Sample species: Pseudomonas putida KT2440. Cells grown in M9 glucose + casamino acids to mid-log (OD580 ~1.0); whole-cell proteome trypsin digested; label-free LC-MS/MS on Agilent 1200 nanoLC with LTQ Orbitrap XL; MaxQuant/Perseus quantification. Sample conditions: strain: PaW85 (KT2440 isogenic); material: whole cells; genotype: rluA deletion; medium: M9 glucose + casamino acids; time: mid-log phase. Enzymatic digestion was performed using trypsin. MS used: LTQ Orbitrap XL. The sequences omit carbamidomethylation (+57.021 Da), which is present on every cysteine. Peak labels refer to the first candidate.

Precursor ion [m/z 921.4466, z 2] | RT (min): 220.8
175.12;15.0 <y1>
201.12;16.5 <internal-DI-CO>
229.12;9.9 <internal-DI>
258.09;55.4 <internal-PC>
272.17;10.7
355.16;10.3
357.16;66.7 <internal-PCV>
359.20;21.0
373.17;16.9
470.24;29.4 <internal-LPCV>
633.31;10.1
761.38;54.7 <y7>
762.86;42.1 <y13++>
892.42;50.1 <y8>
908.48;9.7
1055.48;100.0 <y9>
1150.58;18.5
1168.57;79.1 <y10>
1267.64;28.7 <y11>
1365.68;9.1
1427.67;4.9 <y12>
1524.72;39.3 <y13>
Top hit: FGLPCVIYMGATDIER (almost certain)
Modified residues: only the fixed ones; Molecular formula: C82H128N20O24S2; Monoisotopic mass: 1840.8852 Da; Precursor mass error: -3.5 ppm; Intensity explained: 85%; Neutral mass: 1840.879 Da; Residues the ladder does not order: F1-L3, G10-E15